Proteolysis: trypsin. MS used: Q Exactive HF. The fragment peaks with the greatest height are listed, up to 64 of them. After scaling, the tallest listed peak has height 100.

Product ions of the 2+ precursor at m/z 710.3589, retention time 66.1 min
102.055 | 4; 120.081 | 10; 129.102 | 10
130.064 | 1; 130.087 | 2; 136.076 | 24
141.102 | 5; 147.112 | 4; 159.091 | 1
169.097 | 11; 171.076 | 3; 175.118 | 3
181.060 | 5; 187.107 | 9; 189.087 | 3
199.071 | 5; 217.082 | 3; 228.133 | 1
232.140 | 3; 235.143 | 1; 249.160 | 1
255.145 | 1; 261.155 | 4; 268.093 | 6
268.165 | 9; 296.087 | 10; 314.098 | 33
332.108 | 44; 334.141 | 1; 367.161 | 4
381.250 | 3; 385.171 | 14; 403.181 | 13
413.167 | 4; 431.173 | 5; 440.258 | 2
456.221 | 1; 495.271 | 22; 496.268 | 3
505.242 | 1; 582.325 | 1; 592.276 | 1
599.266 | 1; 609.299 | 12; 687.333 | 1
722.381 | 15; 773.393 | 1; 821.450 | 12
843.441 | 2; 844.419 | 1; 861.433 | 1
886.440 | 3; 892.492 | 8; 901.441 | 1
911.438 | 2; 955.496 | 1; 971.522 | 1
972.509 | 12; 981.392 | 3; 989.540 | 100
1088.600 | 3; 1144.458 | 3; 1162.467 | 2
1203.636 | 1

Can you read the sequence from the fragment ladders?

A neutral mass of 1418.703 Da follows from the precursor at m/z 710.3589 with charge 2+.

y ladder, read from the C-terminal end, beginning with water plus a proton (19.018):
y1 147.112: +128.094 = K
y2 261.155: +114.043 = N
y ion 609.299: +348.144 = residues not identified by this step
y ion 722.381: +113.082 = L/I
y ion 821.450: +99.069 = V
y ion 892.492: +71.042 = A
y ion 989.540: +97.048 = P
y ion 1088.600: +99.060 = V
y ion 1203.636: +115.036 = D
From the last y ion to the whole peptide (MH+): 216.07 = possibly D + T, or E + S (order not shown)

Starting from a proton (1.007), the b series reads from the N-terminus:
b2 217.082: +216.075 = possibly D + T, or E + S (order not shown)
b3 332.108: +115.026 = D
b4 431.173: +99.065 = V
b6 599.266: +168.093 = possibly A + P (order not shown)

What the steps support is {216.075}DVPAVL{348.144}NK; they leave the rest open. L stands for leucine or isoleucine, which have the same mass.

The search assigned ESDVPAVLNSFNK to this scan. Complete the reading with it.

216.075: ES, 216.075 by calculation
348.144: NSF, 348.143 by calculation
Peptide mass: 1418.704 Da (calculated).

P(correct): 0.99
Fragment annotation: 147.11 = y1, 261.16 = y2, 609.30 = y5, 722.38 = y6, 821.45 = y7, 892.49 = y8, 989.54 = y9, 495.27 = y9^2, 1088.60 = y10, 1203.64 = y11, 217.08 = b2, 332.11 = b3, 431.17 = b4, 599.27 = b6, 129.10 = y1-H2O, 130.09 = y1-NH3, 592.28 = y5-NH3, 971.52 = y9-H2O, 972.51 = y9-NH3, 199.07 = b2-H2O, 314.10 = b3-H2O, 413.17 = b4-H2O, 102.06 = a1, 189.09 = a2, 403.18 = a4, 141.10 = int PA-CO, 169.10 = int PA, 228.13 = int LN, 268.17 = int VPA, 381.25 = int PAVL, 582.33 = int PAVLNS, 120.08 = Imm-F